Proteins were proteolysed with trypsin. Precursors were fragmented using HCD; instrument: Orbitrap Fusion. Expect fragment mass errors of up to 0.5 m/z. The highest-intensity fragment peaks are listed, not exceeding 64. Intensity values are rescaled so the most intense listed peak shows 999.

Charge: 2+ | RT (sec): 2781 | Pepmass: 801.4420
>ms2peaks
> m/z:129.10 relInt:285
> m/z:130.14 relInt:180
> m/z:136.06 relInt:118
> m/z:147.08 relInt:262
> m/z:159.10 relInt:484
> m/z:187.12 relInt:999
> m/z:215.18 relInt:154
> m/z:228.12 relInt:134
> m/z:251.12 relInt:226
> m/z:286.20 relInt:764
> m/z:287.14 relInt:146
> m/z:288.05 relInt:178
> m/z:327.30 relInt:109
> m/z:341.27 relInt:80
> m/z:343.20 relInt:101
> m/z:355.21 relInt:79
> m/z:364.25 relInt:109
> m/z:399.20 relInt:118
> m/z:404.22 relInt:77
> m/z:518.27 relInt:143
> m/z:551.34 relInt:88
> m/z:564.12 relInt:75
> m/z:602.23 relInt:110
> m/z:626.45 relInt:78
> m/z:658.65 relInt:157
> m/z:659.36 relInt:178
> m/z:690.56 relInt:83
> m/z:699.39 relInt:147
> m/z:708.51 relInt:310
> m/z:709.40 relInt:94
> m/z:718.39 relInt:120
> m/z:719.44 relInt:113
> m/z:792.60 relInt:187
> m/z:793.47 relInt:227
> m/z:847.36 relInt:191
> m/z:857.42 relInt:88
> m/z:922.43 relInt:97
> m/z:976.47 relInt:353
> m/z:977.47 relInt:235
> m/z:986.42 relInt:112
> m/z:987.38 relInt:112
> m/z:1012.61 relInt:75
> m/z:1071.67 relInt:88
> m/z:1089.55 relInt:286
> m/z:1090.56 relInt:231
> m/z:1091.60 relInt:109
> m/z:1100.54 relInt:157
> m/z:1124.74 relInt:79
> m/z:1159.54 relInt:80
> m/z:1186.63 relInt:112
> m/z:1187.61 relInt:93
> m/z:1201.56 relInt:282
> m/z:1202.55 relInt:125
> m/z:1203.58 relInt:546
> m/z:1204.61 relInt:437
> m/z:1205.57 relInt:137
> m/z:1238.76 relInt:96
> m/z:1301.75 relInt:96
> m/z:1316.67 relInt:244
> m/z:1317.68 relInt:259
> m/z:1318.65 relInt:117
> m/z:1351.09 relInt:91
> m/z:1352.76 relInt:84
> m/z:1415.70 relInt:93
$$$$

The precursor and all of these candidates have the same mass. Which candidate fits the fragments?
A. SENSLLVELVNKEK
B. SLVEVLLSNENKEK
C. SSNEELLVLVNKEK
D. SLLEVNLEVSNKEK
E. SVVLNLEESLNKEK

E
b and y ions that find a matching peak: 4 for A, 3 for B, 3 for C, 4 for D and 17 for E.

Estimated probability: 0.99
Fragment matches: y1-H2O (129.10); y1 (147.08); a2 (159.10); b2 (187.12); b3 (286.20); b4 (399.20); y3 (404.22); y4 (518.27); y10++ (602.23); b6 (626.45); y12++ (708.51); y6 (718.39); precursor-H2O++ (792.60); y7 (847.36); y8 (976.47); y8 13C (977.47); y9 (1089.55); y9 13C (1090.56); y10 (1203.58); y10 13C (1204.61); y11 (1316.67); y12 (1415.70)